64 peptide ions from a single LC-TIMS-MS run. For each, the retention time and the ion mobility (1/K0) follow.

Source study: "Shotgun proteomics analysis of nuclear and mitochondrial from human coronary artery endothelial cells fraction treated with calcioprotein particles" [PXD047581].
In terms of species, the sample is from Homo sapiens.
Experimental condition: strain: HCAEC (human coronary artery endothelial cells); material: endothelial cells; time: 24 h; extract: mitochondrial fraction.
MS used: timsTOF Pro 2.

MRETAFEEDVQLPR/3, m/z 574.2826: 26.9 min, 1/K0 0.822
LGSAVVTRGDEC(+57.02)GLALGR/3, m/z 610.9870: 23.2 min, 1/K0 0.839
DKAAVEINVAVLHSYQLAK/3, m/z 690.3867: 34.8 min, 1/K0 0.966
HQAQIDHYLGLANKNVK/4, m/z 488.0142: 17.4 min, 1/K0 0.792
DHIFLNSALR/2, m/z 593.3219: 24.0 min, 1/K0 0.903
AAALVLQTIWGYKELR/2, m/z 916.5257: 43.8 min, 1/K0 1.184
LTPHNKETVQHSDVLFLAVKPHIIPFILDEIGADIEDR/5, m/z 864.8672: 51.1 min, 1/K0 1.090
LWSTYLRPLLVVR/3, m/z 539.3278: 44.7 min, 1/K0 0.844
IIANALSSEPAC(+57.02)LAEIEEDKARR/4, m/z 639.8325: 32.3 min, 1/K0 0.869
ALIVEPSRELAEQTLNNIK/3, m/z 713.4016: 38.1 min, 1/K0 0.977
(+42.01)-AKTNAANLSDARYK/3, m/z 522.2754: 15.7 min, 1/K0 0.806
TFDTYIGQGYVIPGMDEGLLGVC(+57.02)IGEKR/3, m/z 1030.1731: 50.1 min, 1/K0 1.184
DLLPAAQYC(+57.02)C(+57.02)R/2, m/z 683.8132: 25.7 min, 1/K0 0.944
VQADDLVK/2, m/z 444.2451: 13.5 min, 1/K0 0.790
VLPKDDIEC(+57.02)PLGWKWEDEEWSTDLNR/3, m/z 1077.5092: 43.6 min, 1/K0 1.052
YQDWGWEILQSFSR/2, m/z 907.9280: 51.6 min, 1/K0 1.095
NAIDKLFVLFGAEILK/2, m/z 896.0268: 52.9 min, 1/K0 1.133
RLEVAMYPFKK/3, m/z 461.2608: 22.5 min, 1/K0 0.781
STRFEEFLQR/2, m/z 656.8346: 22.7 min, 1/K0 0.944
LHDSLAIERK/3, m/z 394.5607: 9.2 min, 1/K0 0.726
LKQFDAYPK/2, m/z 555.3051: 12.6 min, 1/K0 0.890
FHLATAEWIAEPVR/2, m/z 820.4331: 36.2 min, 1/K0 1.044
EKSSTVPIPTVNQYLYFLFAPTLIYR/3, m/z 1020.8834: 54.0 min, 1/K0 1.068
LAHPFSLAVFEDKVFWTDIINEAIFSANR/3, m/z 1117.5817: 53.4 min, 1/K0 1.123
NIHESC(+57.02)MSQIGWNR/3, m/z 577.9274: 19.3 min, 1/K0 0.843
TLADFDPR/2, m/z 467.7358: 20.3 min, 1/K0 0.808
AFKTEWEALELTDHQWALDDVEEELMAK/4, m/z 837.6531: 50.4 min, 1/K0 0.890
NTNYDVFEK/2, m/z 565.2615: 18.5 min, 1/K0 0.861
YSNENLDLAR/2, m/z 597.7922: 16.3 min, 1/K0 0.881
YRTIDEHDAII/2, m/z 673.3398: 21.5 min, 1/K0 0.941
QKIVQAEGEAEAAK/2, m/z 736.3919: 8.9 min, 1/K0 1.012
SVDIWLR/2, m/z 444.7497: 29.9 min, 1/K0 0.788
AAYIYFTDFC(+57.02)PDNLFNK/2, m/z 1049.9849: 50.2 min, 1/K0 1.189
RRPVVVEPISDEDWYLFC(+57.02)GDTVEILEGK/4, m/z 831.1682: 49.2 min, 1/K0 0.851
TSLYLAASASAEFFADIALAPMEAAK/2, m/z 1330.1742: 54.5 min, 1/K0 1.405
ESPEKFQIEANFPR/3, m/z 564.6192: 28.0 min, 1/K0 0.853
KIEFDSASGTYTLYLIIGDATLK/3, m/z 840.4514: 51.2 min, 1/K0 1.065
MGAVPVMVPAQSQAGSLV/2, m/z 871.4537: 45.5 min, 1/K0 1.079
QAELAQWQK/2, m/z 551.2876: 15.2 min, 1/K0 0.854
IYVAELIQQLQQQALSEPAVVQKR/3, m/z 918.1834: 51.0 min, 1/K0 1.113
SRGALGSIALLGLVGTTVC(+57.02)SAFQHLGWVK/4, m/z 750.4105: 53.9 min, 1/K0 0.957
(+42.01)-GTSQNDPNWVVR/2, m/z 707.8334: 25.7 min, 1/K0 0.958
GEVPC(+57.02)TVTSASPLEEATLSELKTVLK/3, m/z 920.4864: 49.9 min, 1/K0 1.141
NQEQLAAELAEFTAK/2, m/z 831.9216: 40.7 min, 1/K0 1.069
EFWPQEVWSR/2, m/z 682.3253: 40.0 min, 1/K0 0.937
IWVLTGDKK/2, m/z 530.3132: 19.3 min, 1/K0 0.858
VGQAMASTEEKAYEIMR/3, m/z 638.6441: 26.0 min, 1/K0 0.866
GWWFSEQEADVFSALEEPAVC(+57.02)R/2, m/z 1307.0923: 52.1 min, 1/K0 1.300
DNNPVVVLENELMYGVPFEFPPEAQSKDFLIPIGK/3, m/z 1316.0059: 54.4 min, 1/K0 1.177
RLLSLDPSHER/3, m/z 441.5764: 14.2 min, 1/K0 0.763
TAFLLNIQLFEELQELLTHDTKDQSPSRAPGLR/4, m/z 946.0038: 52.7 min, 1/K0 0.993
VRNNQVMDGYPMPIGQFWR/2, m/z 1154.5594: 43.0 min, 1/K0 1.253
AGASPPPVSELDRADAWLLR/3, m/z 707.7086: 42.9 min, 1/K0 0.882
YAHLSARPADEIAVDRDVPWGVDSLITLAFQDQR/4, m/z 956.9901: 50.3 min, 1/K0 1.113
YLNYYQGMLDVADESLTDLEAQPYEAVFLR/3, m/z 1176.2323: 54.1 min, 1/K0 1.137
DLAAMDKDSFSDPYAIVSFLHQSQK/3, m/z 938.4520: 47.7 min, 1/K0 1.114
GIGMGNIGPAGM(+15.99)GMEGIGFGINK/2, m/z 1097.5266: 43.5 min, 1/K0 1.202
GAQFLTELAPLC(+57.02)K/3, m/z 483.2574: 32.4 min, 1/K0 0.793
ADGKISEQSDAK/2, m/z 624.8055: 6.8 min, 1/K0 0.924
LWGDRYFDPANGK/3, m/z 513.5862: 27.4 min, 1/K0 0.792
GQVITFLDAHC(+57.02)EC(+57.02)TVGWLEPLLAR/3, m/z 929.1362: 51.2 min, 1/K0 1.137
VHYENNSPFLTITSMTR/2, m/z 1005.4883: 35.5 min, 1/K0 1.153
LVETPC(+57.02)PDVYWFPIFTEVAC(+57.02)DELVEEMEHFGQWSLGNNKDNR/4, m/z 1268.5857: 54.5 min, 1/K0 1.174
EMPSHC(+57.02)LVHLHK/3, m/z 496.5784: 10.9 min, 1/K0 0.764